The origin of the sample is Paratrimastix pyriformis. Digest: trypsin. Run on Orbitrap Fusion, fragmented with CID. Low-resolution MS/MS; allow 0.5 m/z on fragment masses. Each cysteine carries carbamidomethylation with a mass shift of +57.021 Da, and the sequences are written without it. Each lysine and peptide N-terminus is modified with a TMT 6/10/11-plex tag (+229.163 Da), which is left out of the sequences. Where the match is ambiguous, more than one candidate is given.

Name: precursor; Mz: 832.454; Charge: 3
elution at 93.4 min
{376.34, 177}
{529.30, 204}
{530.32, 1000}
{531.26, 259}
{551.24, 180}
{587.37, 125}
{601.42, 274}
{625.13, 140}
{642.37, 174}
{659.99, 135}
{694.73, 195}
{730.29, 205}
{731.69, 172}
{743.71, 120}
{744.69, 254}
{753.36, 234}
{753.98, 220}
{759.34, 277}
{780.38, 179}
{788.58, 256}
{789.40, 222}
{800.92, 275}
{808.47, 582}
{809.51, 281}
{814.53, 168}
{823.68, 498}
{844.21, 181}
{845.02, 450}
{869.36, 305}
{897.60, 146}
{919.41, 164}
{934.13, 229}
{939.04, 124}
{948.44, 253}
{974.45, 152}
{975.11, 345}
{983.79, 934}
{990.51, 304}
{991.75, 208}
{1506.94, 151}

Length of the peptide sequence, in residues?
20 amino acid residues.

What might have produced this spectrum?
EIQAHPPVFGTVACGTAPGK - 0.99

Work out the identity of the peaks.
y(1) at 376.34, y(3) at 530.32, y(3) isotope at 531.26, b(8)++ at 551.24, y(4) at 601.42, b(9)++ at 625.13, b(12)++ at 753.36, y(6) at 759.34, b(5) at 808.47, b(5) isotope at 809.51, b(14)++ at 869.36, b(15)++ at 897.60, y(7) at 919.41, b(16)-H2O++ at 939.04, y(17)++ or b(16)++ at 948.44, b(17)-H2O++ or a(7) at 974.45, b(17)++ at 983.79, y(8) at 990.51

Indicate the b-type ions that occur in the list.
b5, b8, b9, b12, b14, b15 and b17.

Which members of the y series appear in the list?
y1, y3, y4, y6, y7 and y8.

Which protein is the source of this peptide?
Appr-1-p processing protein (PAPYR_2393, A0ABQ8UTD7), residues 86 to 105.

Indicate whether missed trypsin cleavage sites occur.
No missed cleavages.